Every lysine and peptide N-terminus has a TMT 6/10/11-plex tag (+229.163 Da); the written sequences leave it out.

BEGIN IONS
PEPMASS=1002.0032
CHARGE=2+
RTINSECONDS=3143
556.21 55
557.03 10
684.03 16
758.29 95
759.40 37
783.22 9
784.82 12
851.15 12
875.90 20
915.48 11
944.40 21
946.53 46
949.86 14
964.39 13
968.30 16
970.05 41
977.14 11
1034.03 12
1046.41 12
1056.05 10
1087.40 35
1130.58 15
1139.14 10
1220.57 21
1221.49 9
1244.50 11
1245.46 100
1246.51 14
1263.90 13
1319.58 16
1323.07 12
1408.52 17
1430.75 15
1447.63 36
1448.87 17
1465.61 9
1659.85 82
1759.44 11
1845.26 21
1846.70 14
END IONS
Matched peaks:
- b3, 556.21
- b3 isotope, 557.03
- b4, 684.03
- y6, 758.29
- y6 isotope, 759.40
- b5, 783.22
- y8, 944.40
- b6, 946.53
- b8, 1130.58
- y10, 1220.57
- y10 isotope, 1221.49
- b9, 1245.46
- b9 isotope, 1246.51
- y11, 1319.58
- b10, 1408.52
- y12-NH3, 1430.75
- y12, 1447.63
- b11, 1465.61
- y14, 1659.85
Call: NPDQVYLADYGLSYR
Probability correct: 0.99
Modified residues: only the fixed ones
Chemical formula: C88[13C]4H136N21[15N]O28
Explained intensity: 66%
Backbone bonds with an ion: 10 of 14
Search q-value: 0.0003
Source protein: Serine/threonine-protein kinase VRK2 (VRK2, Q86Y07)
Residues: 178-192
Measured neutral mass: 2001.992 Da
Order taken from the database: P2-D3, L12-R15

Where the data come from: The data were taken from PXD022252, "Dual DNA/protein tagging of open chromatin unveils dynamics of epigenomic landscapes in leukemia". Derived from Homo sapiens. Sample details: material: nuclear lysate; extract: streptavidin enrichment of biotin-tagged chromatin proteins. For digestion, trypsin was used. How were the spectra acquired? On LTQ Orbitrap, using CID. The fragment scans are low resolution (about ±0.5 m/z).